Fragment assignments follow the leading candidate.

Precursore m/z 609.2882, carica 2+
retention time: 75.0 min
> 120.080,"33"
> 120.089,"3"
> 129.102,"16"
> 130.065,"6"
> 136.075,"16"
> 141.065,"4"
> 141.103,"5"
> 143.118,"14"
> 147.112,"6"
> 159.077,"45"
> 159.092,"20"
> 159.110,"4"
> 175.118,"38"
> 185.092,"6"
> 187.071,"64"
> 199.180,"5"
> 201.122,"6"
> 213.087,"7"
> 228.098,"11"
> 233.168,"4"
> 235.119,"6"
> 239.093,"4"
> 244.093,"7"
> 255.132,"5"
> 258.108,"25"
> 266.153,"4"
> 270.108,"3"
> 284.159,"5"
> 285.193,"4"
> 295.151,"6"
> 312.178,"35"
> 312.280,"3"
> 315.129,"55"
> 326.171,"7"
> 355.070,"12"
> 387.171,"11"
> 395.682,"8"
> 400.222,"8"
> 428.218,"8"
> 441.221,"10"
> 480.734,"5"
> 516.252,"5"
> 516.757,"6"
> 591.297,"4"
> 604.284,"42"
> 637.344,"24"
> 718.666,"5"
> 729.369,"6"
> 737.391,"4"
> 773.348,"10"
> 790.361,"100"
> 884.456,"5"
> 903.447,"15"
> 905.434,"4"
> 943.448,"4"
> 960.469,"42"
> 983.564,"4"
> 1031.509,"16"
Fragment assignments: 175.118 [y1 +R]; 312.178 [y2 +H]; 441.221 [y3 +E]; 604.284 [y4 +Y]; 790.361 [y5 +W]; 395.682 [y5^2]; 903.447 [y6 +I]; 960.469 [y7 +G]; 480.734 [y7^2]; 1031.509 [y8 +A]; 516.252 [y8^2]; 187.071 [b2 +DA]; 258.108 [b3 +A]; 315.129 [b4 +G]; 428.218 [b5 +I]; 295.151 [y2-NH3]; 387.171 [y5-NH3^2]; 943.448 [y7-NH3]; 159.077 [a2]; 400.222 [a5]; 136.075 [imm(Y)]; 159.092 [imm(W)]; 516.757 [y8^2+i]
Rank 1: DAAGIWYEHR - 99%
Elemental formula: C55H76N16O16
Bonds covered: 8 of 9
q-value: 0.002
Measured neutral mass: 1216.562 Da
Order taken from the database: D1-A2

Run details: Proteins were cut into peptides with trypsin. Mass spectrometer used: Q Exactive HF.